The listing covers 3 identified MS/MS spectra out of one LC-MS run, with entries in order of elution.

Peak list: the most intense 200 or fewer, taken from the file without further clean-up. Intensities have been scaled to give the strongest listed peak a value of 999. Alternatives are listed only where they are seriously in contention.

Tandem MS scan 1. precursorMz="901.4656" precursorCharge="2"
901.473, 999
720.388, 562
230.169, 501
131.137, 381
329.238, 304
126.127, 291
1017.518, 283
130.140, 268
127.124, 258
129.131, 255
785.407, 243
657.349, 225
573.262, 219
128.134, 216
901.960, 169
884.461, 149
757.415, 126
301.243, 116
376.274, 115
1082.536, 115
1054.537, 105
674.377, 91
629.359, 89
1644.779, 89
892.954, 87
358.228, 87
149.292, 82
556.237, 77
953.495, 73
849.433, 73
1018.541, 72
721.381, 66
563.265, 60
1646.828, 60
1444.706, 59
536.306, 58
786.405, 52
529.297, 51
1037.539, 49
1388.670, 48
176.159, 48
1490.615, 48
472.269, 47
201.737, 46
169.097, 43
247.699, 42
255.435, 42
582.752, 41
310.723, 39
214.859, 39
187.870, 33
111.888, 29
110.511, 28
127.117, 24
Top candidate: [+229.1629]-GAGGGQQPAEPSC[+57.0215]K[+229.1629]
Probability correct: 99%
Alternatives: nothing close
Modifications: a TMT 6/10/11-plex tag on the N-terminus, carbamidomethylation on C13 and a TMT 6/10/11-plex tag on K14; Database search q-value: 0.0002; Protein match: Alpha-2A adrenergic receptor (Adra2a, Q01338); Residues: 191-204; Observed mass: 1800.917 Da
Assignments:
* 720.388 = y4
* 230.169 = intact tag
* 131.137 = reporter
* 126.127 = reporter
* 1017.518 = y7
* 130.140 = reporter
* 127.124 = reporter
* 129.131 = reporter
* 785.407 = b7
* 657.349 = b6
* 128.134 = reporter
* 757.415 = a7
* 376.274 = y1
* 1082.536 = b10
* 1054.537 = a10
* 892.954 = parent-NH3^2
* 358.228 = b2
* 953.495 = b9
* 849.433 = y5
* 1444.706 = y12
* 536.306 = y2
* 786.405 = b7 isotope
* 529.297 = b5
* 472.269 = b4
* 169.097 = int PA

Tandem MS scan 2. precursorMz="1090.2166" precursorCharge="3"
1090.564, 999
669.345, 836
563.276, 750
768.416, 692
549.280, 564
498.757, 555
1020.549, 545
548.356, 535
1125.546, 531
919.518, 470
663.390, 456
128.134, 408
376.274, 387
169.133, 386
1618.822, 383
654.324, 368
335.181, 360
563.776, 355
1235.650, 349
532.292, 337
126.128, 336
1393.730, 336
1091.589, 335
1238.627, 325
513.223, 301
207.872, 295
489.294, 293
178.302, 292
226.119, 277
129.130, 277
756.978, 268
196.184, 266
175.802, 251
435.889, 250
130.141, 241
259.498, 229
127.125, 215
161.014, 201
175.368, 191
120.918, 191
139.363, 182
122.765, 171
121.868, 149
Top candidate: [+229.1629]-TSNHVGNGEISPVEPQGTSGATQQDTAK[+229.1629]
Probability correct: 99%
Alternatives: nothing close
Modifications: a TMT 6/10/11-plex tag on the N-terminus and a TMT 6/10/11-plex tag on K28; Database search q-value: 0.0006; Protein match: AT-rich interactive domain-containing protein 2 (Arid2, E9Q7E2); Residues: 1375-1402; Observed mass: 3267.628 Da
Assignments:
* 669.345 = b4
* 563.276 = b9^2
* 768.416 = b5
* 498.757 = b8^2
* 1020.549 = y7
* 548.356 = y3
* 1125.546 = b9
* 919.518 = y6
* 663.390 = y4
* 128.134 = reporter
* 376.274 = y1
* 1618.822 = y14
* 654.324 = b11-H2O^2
* 335.181 = b4^2
* 563.776 = b9^2 isotope
* 1235.650 = y10
* 532.292 = b3
* 126.128 = reporter
* 1393.730 = y12
* 1238.627 = b10
* 226.119 = int PQ
* 129.130 = reporter
* 130.141 = reporter
* 127.125 = reporter

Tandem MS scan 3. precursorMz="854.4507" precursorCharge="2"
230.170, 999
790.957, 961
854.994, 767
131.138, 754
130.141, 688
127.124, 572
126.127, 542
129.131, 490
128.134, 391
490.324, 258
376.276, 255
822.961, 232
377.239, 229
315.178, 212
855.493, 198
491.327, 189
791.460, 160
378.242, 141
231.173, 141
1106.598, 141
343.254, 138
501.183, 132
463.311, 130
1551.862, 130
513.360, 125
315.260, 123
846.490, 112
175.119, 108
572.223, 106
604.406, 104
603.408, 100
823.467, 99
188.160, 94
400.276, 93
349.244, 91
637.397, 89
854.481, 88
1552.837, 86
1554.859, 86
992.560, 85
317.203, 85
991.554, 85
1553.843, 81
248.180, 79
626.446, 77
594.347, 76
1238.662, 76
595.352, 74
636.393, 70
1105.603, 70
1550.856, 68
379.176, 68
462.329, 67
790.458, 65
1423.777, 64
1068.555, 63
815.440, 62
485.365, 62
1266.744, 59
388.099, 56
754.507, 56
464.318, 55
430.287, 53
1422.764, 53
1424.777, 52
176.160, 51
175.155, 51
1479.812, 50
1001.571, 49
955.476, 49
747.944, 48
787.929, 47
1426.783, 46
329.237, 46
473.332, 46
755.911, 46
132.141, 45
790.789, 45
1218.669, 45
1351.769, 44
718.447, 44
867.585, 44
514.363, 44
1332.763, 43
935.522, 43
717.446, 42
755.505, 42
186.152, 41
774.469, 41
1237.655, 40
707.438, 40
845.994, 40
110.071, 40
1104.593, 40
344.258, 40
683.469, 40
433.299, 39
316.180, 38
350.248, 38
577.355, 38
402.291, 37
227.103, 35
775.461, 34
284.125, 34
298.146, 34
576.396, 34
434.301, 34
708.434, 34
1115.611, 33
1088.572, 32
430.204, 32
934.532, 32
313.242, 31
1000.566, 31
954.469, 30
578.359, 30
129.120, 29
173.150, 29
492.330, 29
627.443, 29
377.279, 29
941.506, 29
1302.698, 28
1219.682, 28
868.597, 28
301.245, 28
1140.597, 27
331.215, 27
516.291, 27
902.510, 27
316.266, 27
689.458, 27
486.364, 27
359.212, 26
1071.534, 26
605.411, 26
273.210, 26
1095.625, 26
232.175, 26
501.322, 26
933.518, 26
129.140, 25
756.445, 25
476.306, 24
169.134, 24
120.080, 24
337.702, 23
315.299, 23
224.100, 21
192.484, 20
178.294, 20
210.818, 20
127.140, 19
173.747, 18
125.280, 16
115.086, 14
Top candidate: [+229.1629]-LGLLGALM[+15.9949]AEDGM[+15.9949]R
Probability correct: 90%
Alternatives: nothing close
Modifications: a TMT 6/10/11-plex tag on the N-terminus, oxidation on M8 and oxidation on M13; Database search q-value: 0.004; Protein match: Sentrin-specific protease 3 (Senp3, Q9EP97); Residues: 191-204; Observed mass: 1706.887 Da
Assignments:
* 230.170 = intact tag
* 131.138 = reporter
* 130.141 = reporter
* 127.124 = reporter
* 126.127 = reporter
* 129.131 = reporter
* 128.134 = reporter
* 315.178 = y3-CH4SO
* 231.173 = intact tag isotope
* 343.254 = b1
* 513.360 = b3
* 315.260 = a1
* 175.119 = y1
* 400.276 = b2
* 626.446 = b4
* 379.176 = y3
* 485.365 = a3
* 754.507 = b6
* 132.141 = reporter isotope
* 867.585 = b7
* 514.363 = b3 isotope
* 755.505 = b6 isotope
* 344.258 = b1 isotope
* 683.469 = b5
* 316.180 = y3-CH4SO isotope
* 430.204 = y4-CH4SO
* 316.266 = a1 isotope
* 232.175 = intact tag 2nd isotope
* 129.140 = reporter
* 127.140 = reporter

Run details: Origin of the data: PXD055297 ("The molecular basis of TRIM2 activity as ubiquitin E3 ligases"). Species in the dataset: Homo sapiens and Mus musculus. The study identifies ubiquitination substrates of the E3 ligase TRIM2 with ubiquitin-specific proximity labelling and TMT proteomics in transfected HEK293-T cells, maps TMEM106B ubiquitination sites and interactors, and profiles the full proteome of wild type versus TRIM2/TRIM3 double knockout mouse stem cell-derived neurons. The sample: method: TMT isobaric labelling, high pH reversed-phase fractionation, nanoLC-MS/MS DDA; fraction: fraction 7. Digested with trypsin. Acquired with HCD fragmentation.